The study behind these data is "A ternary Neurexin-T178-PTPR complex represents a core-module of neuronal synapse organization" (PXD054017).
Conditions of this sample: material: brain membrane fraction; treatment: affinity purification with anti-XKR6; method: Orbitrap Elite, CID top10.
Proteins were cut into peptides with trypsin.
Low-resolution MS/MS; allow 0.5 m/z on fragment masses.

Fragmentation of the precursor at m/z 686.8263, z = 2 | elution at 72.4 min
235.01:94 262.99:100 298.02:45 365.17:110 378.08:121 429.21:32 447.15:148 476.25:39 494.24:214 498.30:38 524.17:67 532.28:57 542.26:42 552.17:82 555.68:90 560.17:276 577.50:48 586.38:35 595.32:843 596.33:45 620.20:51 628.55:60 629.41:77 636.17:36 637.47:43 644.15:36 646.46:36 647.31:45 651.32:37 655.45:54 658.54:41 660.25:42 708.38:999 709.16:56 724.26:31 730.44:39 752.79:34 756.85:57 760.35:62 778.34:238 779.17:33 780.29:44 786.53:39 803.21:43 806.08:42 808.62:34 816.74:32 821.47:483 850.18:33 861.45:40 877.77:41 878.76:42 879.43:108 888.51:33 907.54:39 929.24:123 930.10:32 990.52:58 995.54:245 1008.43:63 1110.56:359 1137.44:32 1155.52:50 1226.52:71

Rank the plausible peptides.
DFDC[+71.0371]IITEFAK
Confidence: 90%
Other contenders: none found

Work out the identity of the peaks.
a2 235.01
b2 262.99
y3 365.17
b3 378.08
y4-H2O 476.25
y4 494.24
y8(2+) 498.30
a4 524.17
b4 552.17
y9(2+) 555.68
y5 595.32
y5 isotope 596.33
y10(2+) 629.41
b5-H2O 647.31
y6 708.38
b6-H2O 760.35
b6 778.34
b6 isotope 779.17
y7 821.47
b7-H2O 861.45
b7 879.43
y8 995.54
b8 1008.43
y9 1110.56
b9-H2O 1137.44
b9 1155.52
b10 1226.52

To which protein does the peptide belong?
Leucine-rich glioma-inactivated protein 1 (Lgi1, Q9JIA1, Mus musculus), residues 218 to 228 (not unique: other genes encoding it, 1).

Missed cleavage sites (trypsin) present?
No missed sites.

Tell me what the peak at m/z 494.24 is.
The m/z 494.24 peak is y4, meaning the last 4 residues (EFAK), charge 1+.